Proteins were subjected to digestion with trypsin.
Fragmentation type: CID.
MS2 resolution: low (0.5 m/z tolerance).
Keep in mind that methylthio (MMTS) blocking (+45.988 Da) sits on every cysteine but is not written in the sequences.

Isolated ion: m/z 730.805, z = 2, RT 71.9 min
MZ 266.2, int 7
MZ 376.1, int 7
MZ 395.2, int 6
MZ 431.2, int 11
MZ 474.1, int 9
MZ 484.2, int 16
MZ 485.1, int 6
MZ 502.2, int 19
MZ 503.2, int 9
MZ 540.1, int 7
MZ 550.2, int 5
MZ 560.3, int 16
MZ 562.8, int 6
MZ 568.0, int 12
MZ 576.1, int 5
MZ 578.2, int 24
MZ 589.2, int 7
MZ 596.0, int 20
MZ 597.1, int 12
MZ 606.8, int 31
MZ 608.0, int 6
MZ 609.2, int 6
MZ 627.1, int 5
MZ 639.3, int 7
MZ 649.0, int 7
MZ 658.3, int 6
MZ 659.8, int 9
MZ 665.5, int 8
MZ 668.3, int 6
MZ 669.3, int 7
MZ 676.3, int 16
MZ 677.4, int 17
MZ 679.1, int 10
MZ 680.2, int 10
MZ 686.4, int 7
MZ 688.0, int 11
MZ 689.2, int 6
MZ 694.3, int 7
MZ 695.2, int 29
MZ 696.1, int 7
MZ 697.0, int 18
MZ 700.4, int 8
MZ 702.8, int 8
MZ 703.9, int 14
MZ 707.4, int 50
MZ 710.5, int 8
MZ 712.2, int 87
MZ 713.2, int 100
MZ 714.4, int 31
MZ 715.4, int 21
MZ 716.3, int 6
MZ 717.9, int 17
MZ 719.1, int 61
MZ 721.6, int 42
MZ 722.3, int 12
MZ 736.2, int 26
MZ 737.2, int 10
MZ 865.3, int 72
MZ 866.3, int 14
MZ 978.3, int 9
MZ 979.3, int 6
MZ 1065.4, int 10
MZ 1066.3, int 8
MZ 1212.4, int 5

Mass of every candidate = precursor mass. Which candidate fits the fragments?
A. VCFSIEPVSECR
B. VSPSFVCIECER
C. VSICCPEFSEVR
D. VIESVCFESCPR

Final answer: A, VCFSIEPVSECR. b and y ions matched: 9 for A, 2 for B, 1 for C and 2 for D.

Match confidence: 99%
Explained peaks: y4 at 540.1, y5 at 639.3, y6 at 736.2, y7 at 865.3, y8 at 978.3, y9 at 1065.4, y10 at 1212.4, y10^2 at 606.8, b5 at 596.0, b5-18 at 578.2, parent-18^2 at 721.6, y6 iso1 at 737.2, y7 iso1 at 866.3, y8 iso1 at 979.3, y9 iso1 at 1066.3